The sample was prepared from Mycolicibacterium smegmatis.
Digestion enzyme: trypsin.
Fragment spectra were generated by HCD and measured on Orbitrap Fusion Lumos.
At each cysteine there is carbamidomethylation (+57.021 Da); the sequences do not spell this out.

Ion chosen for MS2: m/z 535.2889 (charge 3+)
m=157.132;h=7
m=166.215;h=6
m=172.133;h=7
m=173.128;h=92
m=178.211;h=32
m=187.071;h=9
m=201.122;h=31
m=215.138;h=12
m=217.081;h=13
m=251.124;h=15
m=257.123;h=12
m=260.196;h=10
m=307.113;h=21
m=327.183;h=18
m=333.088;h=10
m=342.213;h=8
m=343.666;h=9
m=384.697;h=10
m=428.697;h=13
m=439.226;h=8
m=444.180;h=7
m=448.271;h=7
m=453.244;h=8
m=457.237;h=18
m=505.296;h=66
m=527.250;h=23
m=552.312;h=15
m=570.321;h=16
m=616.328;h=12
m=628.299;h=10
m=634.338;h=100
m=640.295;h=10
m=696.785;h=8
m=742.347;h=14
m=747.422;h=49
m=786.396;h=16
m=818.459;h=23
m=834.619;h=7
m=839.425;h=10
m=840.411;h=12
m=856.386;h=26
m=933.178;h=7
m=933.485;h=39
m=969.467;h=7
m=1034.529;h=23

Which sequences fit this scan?
1. TVAANLTDALEGSTLK: confident

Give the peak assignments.
a2: 173.128
int DA: 187.071
b2: 201.122
int LT: 215.138
int TD: 217.081
int AAN: 257.123
y2: 260.196
b5-18: 439.226
y4: 448.271
b5: 457.237
y5: 505.296
b6-18: 552.312
b6: 570.321
y6-18: 616.328
y6: 634.338
y7: 747.422
b8: 786.396
y8: 818.459
b9-18: 839.425
b9-17: 840.411
y9: 933.485
y10: 1034.529

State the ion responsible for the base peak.
Peak at m/z 634.338, assigned y6: the last 6 residues (EGSTLK), charge 1+.

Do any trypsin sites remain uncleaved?
No missed cleavages.

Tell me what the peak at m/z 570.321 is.
Peak at m/z 570.321, assigned b6: the first 6 residues (TVAANL), charge 1+.